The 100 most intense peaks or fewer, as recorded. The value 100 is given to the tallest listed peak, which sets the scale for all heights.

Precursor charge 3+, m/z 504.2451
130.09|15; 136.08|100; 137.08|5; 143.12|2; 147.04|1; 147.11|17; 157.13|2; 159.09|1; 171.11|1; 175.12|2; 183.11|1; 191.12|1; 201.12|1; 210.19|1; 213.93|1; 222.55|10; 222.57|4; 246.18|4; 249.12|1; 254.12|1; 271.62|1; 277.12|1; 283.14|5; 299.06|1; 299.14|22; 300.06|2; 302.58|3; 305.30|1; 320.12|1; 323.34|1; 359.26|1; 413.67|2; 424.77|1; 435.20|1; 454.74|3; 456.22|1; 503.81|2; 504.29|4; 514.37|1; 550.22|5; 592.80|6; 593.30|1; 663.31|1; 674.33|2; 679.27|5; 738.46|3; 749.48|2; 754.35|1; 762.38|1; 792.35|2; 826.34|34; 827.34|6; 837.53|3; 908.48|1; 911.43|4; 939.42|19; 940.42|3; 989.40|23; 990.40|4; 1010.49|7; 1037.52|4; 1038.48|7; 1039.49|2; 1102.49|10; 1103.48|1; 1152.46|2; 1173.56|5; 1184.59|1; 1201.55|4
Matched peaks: 147.11 y1; 246.18 y2; 359.26 y3; 908.48 y7; 454.74 y7^2+; 1037.52 y8; 1184.59 y9; 592.80 y9^2+; 674.33 y10^2+; 1152.46 b8; 130.09 y1-NH3; 299.14 a2; 249.12 internal FE-CO; 277.12 internal FE; 435.20 internal DRY; 550.22 internal DRYD; 136.08 imm Y; 137.08 imm Y iso1; 593.30 y9^2+ iso1
Suggested sequence: YYFEDRYDLVK
Estimated confidence: 99%
Also possible: none
PTMs: none
Formula: C72H99N15O21
Theoretical neutral mass: 1509.7140 Da
Intensity explained: 49%
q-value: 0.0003
Measured neutral mass: 1509.713 Da
Order taken from the database: D5-D8

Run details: Species sampled: Cajanus cajan. Experimental condition: material: leaf. Proteins were subjected to digestion with trypsin. MS instrument: Q Exactive HF.